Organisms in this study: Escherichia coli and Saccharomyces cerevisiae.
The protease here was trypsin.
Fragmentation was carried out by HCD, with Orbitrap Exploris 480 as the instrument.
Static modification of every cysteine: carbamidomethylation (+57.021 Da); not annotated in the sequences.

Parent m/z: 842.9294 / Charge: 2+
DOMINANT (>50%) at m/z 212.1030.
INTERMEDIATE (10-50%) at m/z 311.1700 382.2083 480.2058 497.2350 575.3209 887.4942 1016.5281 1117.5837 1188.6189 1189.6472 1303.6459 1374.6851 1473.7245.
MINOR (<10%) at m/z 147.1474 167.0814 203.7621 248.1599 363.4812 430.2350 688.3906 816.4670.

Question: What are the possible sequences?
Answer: PNVADATEAQIQQATK [99%]

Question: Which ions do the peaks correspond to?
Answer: 212.1030 b2+, 311.1700 b3+, 1374.6851 y13+, 1303.6459 y12+, 1117.5837 y10+, 497.2350 b5+, 887.4942 y8+, 382.2083 b4+, 1188.6189 y11+, 1016.5281 y9+, 575.3209 y5+, 480.2058 b5-NH3+, 688.3906 y6+, 248.1599 y2+

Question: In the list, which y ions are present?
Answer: y2, y5, y6, y8, y9, y10, y11, y12 and y13.

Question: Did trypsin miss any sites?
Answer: There are none.

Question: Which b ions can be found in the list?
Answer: b2, b3, b4 and b5.